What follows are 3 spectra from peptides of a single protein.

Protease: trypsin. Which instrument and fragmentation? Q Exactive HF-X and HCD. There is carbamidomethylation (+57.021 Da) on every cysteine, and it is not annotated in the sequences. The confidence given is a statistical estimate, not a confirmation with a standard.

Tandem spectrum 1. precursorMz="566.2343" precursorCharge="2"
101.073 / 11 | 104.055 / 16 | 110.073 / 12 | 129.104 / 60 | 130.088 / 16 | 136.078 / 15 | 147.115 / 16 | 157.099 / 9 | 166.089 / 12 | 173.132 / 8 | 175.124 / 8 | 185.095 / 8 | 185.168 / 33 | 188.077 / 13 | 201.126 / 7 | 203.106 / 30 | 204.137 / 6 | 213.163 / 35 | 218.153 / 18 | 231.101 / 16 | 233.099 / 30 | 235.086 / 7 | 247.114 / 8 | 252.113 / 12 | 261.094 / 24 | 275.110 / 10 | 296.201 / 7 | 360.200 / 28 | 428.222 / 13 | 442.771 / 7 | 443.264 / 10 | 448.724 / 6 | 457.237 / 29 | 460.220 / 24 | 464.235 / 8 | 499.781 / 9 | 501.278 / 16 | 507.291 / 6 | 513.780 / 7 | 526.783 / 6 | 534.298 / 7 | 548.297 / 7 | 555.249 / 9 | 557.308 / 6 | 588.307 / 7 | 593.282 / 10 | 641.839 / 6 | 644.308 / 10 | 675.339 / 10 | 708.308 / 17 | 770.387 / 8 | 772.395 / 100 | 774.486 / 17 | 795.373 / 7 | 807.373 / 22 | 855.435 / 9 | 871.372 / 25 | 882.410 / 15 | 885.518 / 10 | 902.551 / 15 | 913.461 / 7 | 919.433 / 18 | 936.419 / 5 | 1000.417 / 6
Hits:
- MEYDEAM[Oxidation]AR [confident, 99%]
Ion assignments:
101.073 / 11 "?" | 104.055 / 16 "imm. M" | 110.073 / 12 "?" | 129.104 / 60 "?" | 130.088 / 16 "?" | 136.078 / 15 "imm. Y" | 147.115 / 16 "?" | 157.099 / 9 "?" | 166.089 / 12 "?" | 173.132 / 8 "?" | 175.124 / 8 "?" | 185.095 / 8 "?" | 185.168 / 33 "?" | 188.077 / 13 "?" | 201.126 / 7 "?" | 203.106 / 30 "?" | 204.137 / 6 "?" | 213.163 / 35 "?" | 218.153 / 18 "?" | 231.101 / 16 "?" | 233.099 / 30 "a2" | 235.086 / 7 "?" | 247.114 / 8 "?" | 252.113 / 12 "?" | 261.094 / 24 "b2" | 275.110 / 10 "?" | 296.201 / 7 "?" | 360.200 / 28 "?" | 428.222 / 13 "?" | 442.771 / 7 "?" | 443.264 / 10 "?" | 448.724 / 6 "?" | 457.237 / 29 "?" | 460.220 / 24 "?" | 464.235 / 8 "y4" | 499.781 / 9 "?" | 501.278 / 16 "?" | 507.291 / 6 "?" | 513.780 / 7 "?" | 526.783 / 6 "?" | 534.298 / 7 "?" | 548.297 / 7 "?" | 555.249 / 9 "?" | 557.308 / 6 "?" | 588.307 / 7 "?" | 593.282 / 10 "y5" | 641.839 / 6 "?" | 644.308 / 10 "y6-CH4SO" | 675.339 / 10 "?" | 708.308 / 17 "y6" | 770.387 / 8 "?" | 772.395 / 100 "?" | 774.486 / 17 "?" | 795.373 / 7 "?" | 807.373 / 22 "y7-CH4SO" | 855.435 / 9 "?" | 871.372 / 25 "y7" | 882.410 / 15 "?" | 885.518 / 10 "?" | 902.551 / 15 "?" | 913.461 / 7 "?" | 919.433 / 18 "?" | 936.419 / 5 "y8-CH4SO" | 1000.417 / 6 "y8"
Probable second peptide in the scan: IVM[Oxidation]PSSPADAK, 2+, precursor 566.30. Ions: 147.115 is y1 | 213.163 is b2 | 218.153 is y2 | 360.200 is b3 | 501.278 is y5 | 588.307 is y6 | 675.339 is y7 | 772.395 is y8 | 919.433 is y9

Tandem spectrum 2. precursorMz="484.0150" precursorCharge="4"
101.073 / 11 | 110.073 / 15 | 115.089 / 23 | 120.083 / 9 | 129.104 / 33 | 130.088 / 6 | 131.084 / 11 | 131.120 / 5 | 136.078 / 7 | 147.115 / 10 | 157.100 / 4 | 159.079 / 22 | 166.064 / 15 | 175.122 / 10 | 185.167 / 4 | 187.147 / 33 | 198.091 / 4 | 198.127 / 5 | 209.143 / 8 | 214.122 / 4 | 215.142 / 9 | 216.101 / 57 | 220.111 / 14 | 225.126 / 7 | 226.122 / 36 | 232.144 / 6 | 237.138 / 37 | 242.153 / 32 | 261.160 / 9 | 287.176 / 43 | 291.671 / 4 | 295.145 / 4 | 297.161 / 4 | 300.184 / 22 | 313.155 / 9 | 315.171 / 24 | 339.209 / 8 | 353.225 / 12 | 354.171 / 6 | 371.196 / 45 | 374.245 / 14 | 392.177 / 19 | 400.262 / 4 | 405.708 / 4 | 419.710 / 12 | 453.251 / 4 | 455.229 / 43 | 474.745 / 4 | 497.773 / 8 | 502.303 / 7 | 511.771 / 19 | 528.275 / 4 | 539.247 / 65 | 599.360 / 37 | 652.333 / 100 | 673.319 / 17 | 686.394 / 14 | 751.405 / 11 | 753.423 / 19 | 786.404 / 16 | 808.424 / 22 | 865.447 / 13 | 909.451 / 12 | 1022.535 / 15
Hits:
- VHPGHFYALPQSPQLNK [confident, 99%]
Ion assignments:
101.073 / 11 "imm. Q" | 110.073 / 15 "imm. H" | 115.089 / 23 "?" | 120.083 / 9 "imm. F" | 129.104 / 33 "y1-H2O" | 130.088 / 6 "y1-NH3" | 131.084 / 11 "y2++" | 131.120 / 5 "?" | 136.078 / 7 "imm. Y" | 147.115 / 10 "y1" | 157.100 / 4 "?" | 159.079 / 22 "?" | 166.064 / 15 "?" | 175.122 / 10 "?" | 185.167 / 4 "?" | 187.147 / 33 "?" | 198.091 / 4 "?" | 198.127 / 5 "?" | 209.143 / 8 "a2" | 214.122 / 4 "?" | 215.142 / 9 "?" | 216.101 / 57 "?" | 220.111 / 14 "?" | 225.126 / 7 "?" | 226.122 / 36 "?" | 232.144 / 6 "?" | 237.138 / 37 "b2" | 242.153 / 32 "?" | 261.160 / 9 "y2" | 287.176 / 43 "?" | 291.671 / 4 "y5-NH3++" | 295.145 / 4 "internal PQS-H2O" | 297.161 / 4 "?" | 300.184 / 22 "y5++" | 313.155 / 9 "internal PQS" | 315.171 / 24 "?" | 339.209 / 8 "internal LPQ" | 353.225 / 12 "?" | 354.171 / 6 "?" | 371.196 / 45 "?" | 374.245 / 14 "y3" | 392.177 / 19 "?" | 400.262 / 4 "?" | 405.708 / 4 "?" | 419.710 / 12 "b7++" | 453.251 / 4 "internal PQLN" | 455.229 / 43 "b8++" | 474.745 / 4 "?" | 497.773 / 8 "?" | 502.303 / 7 "y4" | 511.771 / 19 "b9++" | 528.275 / 4 "b5" | 539.247 / 65 "?" | 599.360 / 37 "y5" | 652.333 / 100 "?" | 673.319 / 17 "internal PGHFYA" | 686.394 / 14 "y6" | 751.405 / 11 "?" | 753.423 / 19 "?" | 786.404 / 16 "?" | 808.424 / 22 "?" | 865.447 / 13 "?" | 909.451 / 12 "b8" | 1022.535 / 15 "b9"

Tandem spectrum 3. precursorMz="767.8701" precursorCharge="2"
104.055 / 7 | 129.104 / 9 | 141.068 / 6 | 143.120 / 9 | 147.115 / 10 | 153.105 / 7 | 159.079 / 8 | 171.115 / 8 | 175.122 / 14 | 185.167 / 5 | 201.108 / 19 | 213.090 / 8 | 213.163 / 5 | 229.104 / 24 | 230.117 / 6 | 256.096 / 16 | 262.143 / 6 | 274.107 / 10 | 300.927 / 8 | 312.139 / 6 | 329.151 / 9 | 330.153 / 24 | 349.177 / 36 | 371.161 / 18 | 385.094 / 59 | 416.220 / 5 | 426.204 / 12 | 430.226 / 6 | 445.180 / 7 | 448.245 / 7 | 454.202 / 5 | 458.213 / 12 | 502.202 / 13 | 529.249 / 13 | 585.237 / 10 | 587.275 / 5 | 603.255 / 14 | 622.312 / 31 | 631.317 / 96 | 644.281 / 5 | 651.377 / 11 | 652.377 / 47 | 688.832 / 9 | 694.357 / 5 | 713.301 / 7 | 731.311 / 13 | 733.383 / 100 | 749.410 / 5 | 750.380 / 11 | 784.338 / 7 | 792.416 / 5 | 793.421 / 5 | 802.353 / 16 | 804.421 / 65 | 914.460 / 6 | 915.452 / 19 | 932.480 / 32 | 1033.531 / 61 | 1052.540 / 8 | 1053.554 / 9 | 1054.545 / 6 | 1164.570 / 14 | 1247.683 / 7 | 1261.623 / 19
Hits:
- ASDPMTQAPSTVSDK [confident, 99%]
Ion assignments:
104.055 / 7 "imm. M" | 129.104 / 9 "y1-H2O" | 141.068 / 6 "b2-H2O" | 143.120 / 9 "?" | 147.115 / 10 "y1" | 153.105 / 7 "?" | 159.079 / 8 "b2" | 171.115 / 8 "?" | 175.122 / 14 "?" | 185.167 / 5 "?" | 201.108 / 19 "internal PM-CO" | 213.090 / 8 "internal DP" | 213.163 / 5 "?" | 229.104 / 24 "internal PM" | 230.117 / 6 "internal TQ" | 256.096 / 16 "b3-H2O" | 262.143 / 6 "y2" | 274.107 / 10 "b3" | 300.927 / 8 "?" | 312.139 / 6 "?" | 329.151 / 9 "?" | 330.153 / 24 "internal PMT" | 349.177 / 36 "y3" | 371.161 / 18 "b4" | 385.094 / 59 "?" | 416.220 / 5 "?" | 426.204 / 12 "?" | 430.226 / 6 "?" | 445.180 / 7 "internal DPMT" | 448.245 / 7 "y4" | 454.202 / 5 "?" | 458.213 / 12 "internal PMTQ" | 502.202 / 13 "b5" | 529.249 / 13 "internal PMTQA" | 585.237 / 10 "b6-H2O" | 587.275 / 5 "internal PSTVSD" | 603.255 / 14 "b6" | 622.312 / 31 "y12-H2O++" | 631.317 / 96 "y12++" | 644.281 / 5 "?" | 651.377 / 11 "?" | 652.377 / 47 "?" | 688.832 / 9 "y13++" | 694.357 / 5 "?" | 713.301 / 7 "b7-H2O" | 731.311 / 13 "b7" | 733.383 / 100 "y7" | 749.410 / 5 "?" | 750.380 / 11 "?" | 784.338 / 7 "b8-H2O" | 792.416 / 5 "?" | 793.421 / 5 "?" | 802.353 / 16 "b8" | 804.421 / 65 "y8" | 914.460 / 6 "y9-H2O" | 915.452 / 19 "y9-NH3" | 932.480 / 32 "y9" | 1033.531 / 61 "y10" | 1052.540 / 8 "?" | 1053.554 / 9 "?" | 1054.545 / 6 "?" | 1164.570 / 14 "y11" | 1247.683 / 7 "?" | 1261.623 / 19 "y12"

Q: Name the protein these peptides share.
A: Aspartate--tRNA ligase (aspS, A0A1D2K775, Brochothrix thermosphacta).

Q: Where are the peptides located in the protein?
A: VHPGHFYALPQSPQLNK (187-203), MEYDEAMAR (276-284), ASDPMTQAPSTVSDK (562-576).

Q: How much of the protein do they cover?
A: 41 of 590 residues; coverage 7%.